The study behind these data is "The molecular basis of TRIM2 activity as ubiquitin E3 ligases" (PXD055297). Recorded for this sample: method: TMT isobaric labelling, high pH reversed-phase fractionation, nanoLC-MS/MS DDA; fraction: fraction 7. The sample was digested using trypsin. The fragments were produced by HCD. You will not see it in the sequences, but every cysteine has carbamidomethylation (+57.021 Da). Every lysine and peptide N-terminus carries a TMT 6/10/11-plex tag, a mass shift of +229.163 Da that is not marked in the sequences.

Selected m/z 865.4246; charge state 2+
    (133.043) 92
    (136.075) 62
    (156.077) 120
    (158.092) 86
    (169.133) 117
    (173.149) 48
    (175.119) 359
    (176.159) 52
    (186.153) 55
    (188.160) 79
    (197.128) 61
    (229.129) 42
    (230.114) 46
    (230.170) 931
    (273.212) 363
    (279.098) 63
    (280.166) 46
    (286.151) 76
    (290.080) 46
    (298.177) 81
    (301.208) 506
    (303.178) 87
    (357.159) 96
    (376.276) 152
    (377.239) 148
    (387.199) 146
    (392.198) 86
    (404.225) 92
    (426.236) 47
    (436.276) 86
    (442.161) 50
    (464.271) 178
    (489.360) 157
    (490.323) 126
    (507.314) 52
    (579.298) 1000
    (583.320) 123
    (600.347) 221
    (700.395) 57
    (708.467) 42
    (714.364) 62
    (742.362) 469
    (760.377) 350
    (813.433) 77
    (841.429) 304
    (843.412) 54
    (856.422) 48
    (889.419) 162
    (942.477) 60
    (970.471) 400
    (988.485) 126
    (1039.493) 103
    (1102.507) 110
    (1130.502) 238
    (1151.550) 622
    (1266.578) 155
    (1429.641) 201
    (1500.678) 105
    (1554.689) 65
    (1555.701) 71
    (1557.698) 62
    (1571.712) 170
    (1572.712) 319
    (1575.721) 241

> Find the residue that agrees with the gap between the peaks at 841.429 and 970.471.
Subtraction gives 129.042, which matches the residue mass of glutamate (E) (129.043).

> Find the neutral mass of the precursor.
Multiplying (m/z − 1.00728) by 2 gives a neutral mass of 1728.835 Da.

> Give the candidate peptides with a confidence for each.
AYDYVECPVTGAR - near certain

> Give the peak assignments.
C(cam) immonium (133.04); Y immonium (136.08); y_1-NH3 (158.09); PV-CO internal (169.13); y_1 (175.12); PV internal (197.13); y_2-NH3 (229.13); TGA internal (230.11); tag ion (230.17); a_1 (273.21); YD internal (279.10); PVT-H2O internal (280.17); y_3-NH3 (286.15); EC internal (290.08); PVT internal (298.18); b_1 (301.21); y_3 (303.18); CPV internal (357.16); y_4-NH3 (387.20); y_4 (404.23); PVTGA internal (426.24); a_2 (436.28); YDY internal (442.16); b_2 (464.27); b_3 (579.30); y_6-NH3 (583.32); y_6 (600.35); a_4 (714.36); b_4 (742.36); y_7 (760.38); a_5 (813.43); b_5 (841.43); precursor-H2O^2 (856.42); y_8 (889.42); a_6 (942.48); b_6 (970.47); y_9 (988.49); a_7 (1102.51); b_7 (1130.50); y_10 (1151.55); y_11 (1266.58); y_12 (1429.64)

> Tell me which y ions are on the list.
y1, y3, y4, y6, y7, y8, y9, y10, y11 and y12.

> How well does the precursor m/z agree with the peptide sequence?
The error is +0.1 ppm, given a calculated m/z of 865.4245.

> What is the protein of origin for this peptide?
Holocytochrome c-type synthase (Hccs, P53702, Mus musculus), residues 64 to 76.

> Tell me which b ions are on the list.
b1, b2, b3, b4, b5, b6 and b7.